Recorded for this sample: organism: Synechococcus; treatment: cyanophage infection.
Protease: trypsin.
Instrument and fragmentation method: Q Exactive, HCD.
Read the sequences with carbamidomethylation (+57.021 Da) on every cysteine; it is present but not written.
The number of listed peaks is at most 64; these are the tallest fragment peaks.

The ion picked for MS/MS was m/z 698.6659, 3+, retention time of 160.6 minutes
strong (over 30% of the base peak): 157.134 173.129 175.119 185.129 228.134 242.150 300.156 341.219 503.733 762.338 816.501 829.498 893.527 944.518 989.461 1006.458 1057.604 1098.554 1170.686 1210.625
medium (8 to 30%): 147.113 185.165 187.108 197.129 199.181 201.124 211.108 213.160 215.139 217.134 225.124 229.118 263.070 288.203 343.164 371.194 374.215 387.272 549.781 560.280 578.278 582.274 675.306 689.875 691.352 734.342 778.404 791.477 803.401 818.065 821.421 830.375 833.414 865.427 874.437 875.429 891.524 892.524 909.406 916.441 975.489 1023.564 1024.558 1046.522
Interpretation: LVGTDLQM(+15.99)DVPFSDADQAR
Assignment confidence: 0.99
Error: +1.1 ppm
Backbone bonds with an ion: 10 of 18
Order not shown by the fragments: L1-V2, G3-M8, A15-D16, Q17-A18
Matched peaks:
mz,ion
1006.458,y9
762.338,y7
175.119,y1
989.461,b9
503.733,y9^2
185.165,a2
909.406,y8
560.280,y5
213.160,b2
675.306,y6
874.437,b8
374.215,y3
Probably mixed in: VQLLDGGQSLVLR/2 at m/z 699.41, with b2 228.134, y2 288.203, b3 341.219, y3 387.272, y9 944.518, y10 1057.604, y11 1170.686